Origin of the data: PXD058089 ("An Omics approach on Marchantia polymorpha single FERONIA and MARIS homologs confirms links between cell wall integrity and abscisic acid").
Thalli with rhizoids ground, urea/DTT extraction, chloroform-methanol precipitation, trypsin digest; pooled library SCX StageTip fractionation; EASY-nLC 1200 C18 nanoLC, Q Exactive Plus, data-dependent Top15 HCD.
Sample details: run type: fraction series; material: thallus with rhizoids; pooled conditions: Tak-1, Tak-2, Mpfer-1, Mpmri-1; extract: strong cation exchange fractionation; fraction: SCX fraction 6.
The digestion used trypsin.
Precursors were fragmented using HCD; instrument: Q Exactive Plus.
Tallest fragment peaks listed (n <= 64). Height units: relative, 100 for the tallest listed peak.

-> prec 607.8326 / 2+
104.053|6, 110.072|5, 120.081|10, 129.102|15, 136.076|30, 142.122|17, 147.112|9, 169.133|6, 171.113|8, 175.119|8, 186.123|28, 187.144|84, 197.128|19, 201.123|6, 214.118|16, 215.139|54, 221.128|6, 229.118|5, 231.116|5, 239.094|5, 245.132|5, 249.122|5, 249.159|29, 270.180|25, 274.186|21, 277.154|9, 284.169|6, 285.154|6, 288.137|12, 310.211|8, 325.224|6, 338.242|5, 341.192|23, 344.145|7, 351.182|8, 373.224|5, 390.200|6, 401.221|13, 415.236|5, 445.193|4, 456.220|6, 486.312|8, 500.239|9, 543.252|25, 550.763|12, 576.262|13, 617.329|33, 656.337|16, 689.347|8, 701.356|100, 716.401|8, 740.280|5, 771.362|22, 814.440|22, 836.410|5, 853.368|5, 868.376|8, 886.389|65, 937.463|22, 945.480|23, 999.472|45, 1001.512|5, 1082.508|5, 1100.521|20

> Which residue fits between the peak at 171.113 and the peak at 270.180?
Here the gap is 99.067, a match for valine (V) with its residue mass of 99.068.

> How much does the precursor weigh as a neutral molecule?
1213.651 Da. Working: subtract the proton mass 1.00728 from the m/z, then multiply by 2.

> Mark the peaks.
701.356 is y6 | 270.180 is b3 | 945.480 is y8 | 814.440 is y7 | 274.186 is y2 | 401.221 is b4 | 288.137 is int(GVM) | 351.182 is y6^2 | 175.119 is y1 | 171.113 is b2 | 104.053 is imm M | 373.224 is a4

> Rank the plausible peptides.
LGVMLPSQDVR
Chance of being right: 99%
Could also be: -